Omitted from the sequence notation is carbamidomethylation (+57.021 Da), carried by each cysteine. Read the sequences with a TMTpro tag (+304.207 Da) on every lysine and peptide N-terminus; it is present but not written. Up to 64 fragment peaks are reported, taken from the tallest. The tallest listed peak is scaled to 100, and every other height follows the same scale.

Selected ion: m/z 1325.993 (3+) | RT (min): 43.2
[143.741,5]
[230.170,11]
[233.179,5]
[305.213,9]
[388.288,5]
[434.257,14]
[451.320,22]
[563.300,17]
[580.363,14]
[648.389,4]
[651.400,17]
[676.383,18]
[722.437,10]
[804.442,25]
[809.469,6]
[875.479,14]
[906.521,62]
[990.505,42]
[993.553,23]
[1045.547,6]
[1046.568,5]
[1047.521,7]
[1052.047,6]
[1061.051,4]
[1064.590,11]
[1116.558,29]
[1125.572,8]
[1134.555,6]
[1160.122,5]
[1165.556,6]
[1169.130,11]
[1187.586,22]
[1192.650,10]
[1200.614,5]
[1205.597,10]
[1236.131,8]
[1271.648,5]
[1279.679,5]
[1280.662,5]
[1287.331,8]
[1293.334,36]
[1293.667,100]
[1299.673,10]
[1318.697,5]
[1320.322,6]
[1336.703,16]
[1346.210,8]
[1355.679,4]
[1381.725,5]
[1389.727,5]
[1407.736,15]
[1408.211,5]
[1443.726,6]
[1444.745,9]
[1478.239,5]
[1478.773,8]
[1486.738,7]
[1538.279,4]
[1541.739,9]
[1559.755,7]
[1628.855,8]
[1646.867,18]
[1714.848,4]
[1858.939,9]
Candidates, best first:
1. EELQAN[Deamidated]GS[Phospho]APAADKEEPAAAGSGAASPSAAEK (confidence 90%)
Theoretical neutral mass: 3974.9568 Da
Protein: Myristoylated alanine-rich C-kinase substrate (MARCKS, P29966)
Order taken from the database: P10-D13, K14-E16, P17-A18, G23-A24
Marked peaks: {"y1": 451.320, "y2": 580.363, "y3": 651.400, "y4": 722.437, "y5": 809.469, "y6": 906.521, "y7": 993.553, "y8": 1064.590, "y10": 1192.650, "y11": 1279.679, "y12": 1336.703, "y13": 1407.736, "y14": 1478.773, "y16": 1646.867, "y19(2+)": 1169.130, "y23(2+)": 1346.210, "y24(2+)": 1381.725, "b1": 434.257, "b2": 563.300, "b3": 676.383, "b4": 804.442, "b5": 875.479, "b6": 990.505, "b7": 1047.521, "b16(2+)": 1165.556, "y12-H2O": 1318.697, "y13-H2O": 1389.727, "y16-H2O": 1628.855, "y19-H2O(2+)": 1160.122, "y26-H3PO4(2+)": 1444.745, "b8-H3PO4": 1116.558, "b9-H3PO4": 1187.586, "b11-H3PO4": 1355.679, "b13-H3PO4": 1541.739, "b15-H3PO4(2+)": 1052.047, "b18-H3PO4(2+)": 1200.614, "b19-H3PO4(2+)": 1236.131, "b20-H3PO4(2+)": 1271.648, "b26-H3PO4(2+)": 1486.738, "a3": 648.389, "p-H3PO4(3+)": 1293.334, "p-NH3(3+)": 1320.322, "tag ion": 305.213, "p-H3PO4(3+)+i": 1293.667}

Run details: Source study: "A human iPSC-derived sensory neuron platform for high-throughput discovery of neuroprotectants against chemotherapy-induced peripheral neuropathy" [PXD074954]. The sample comes from Homo sapiens. Sample details: run type: fraction series; extract: Fe-NTA phosphopeptide enrichment; fraction: 7. The proteins had been digested by trypsin. Spectra were acquired by HCD fragmentation; the instrument was Orbitrap Ascend.